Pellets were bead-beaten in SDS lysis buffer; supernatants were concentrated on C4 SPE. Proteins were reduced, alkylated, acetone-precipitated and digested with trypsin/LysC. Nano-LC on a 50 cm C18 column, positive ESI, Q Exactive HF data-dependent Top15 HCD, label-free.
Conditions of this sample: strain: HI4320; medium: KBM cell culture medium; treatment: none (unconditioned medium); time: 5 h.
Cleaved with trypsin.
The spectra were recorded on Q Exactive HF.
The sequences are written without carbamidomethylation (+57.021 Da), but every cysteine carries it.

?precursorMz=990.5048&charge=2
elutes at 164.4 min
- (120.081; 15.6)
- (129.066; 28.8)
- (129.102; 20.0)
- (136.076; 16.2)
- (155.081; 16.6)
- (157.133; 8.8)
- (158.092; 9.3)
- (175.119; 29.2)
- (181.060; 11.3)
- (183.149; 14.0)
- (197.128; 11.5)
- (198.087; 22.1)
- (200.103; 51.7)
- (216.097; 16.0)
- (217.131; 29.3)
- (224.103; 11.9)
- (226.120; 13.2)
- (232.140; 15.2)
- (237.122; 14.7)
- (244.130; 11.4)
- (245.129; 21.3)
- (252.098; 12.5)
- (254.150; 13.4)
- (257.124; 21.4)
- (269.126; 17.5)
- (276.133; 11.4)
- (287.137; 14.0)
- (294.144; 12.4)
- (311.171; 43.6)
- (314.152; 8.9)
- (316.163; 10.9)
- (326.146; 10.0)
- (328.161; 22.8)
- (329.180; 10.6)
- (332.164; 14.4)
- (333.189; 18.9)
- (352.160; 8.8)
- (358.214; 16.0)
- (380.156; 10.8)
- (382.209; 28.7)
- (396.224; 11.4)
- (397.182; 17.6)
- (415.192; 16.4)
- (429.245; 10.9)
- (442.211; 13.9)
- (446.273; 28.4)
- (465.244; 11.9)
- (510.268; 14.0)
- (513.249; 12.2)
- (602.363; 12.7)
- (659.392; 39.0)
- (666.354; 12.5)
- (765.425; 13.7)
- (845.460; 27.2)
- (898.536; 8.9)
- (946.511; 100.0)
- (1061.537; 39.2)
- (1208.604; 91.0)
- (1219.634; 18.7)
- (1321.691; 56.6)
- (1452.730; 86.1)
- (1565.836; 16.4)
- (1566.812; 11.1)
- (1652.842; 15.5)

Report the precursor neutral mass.
That works out to 1978.995 Da: (m/z − 1.00728) × 2.

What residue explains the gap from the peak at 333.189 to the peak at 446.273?
The separation is 113.084, consistent with leucine or isoleucine (L/I) at residue mass 113.084.

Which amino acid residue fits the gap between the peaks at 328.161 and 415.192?
The residue mass of serine (S) is 87.032, which matches the gap of 87.031.

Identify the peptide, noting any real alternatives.
AGAQSIMIFDTWGGVLTGR
Confidence: firm

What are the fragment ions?
  120.081 immonium F
  129.066 b2
  158.092 y1-NH3
  175.119 y1
  198.087 QS-H2O internal
  200.103 b3
  216.097 QS internal
  232.140 y2
  245.129 IM internal
  257.124 GAQ internal
  269.126 AQS-H2O internal
  287.137 AQS internal
  311.171 QSI-H2O internal
  314.152 SIM-H2O internal
  316.163 y3-NH3
  328.161 b4
  329.180 QSI internal
  332.164 SIM internal
  333.189 y3
  358.214 IMI internal
  397.182 b5-H2O
  415.192 b5
  429.245 y4-NH3
  446.273 y4
  465.244 y9-NH3++
  510.268 b6-H2O
  602.363 y6
  845.460 y8
  946.511 y9
  1061.537 y10
  1208.604 y11
  1321.691 y12
  1452.730 y13
  1652.842 y15

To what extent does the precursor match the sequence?
Calculation gives m/z 990.5040, hence an error of +0.8 ppm.

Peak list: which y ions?
y1, y2, y3, y4, y6, y8, y9, y10, y11, y12, y13 and y15.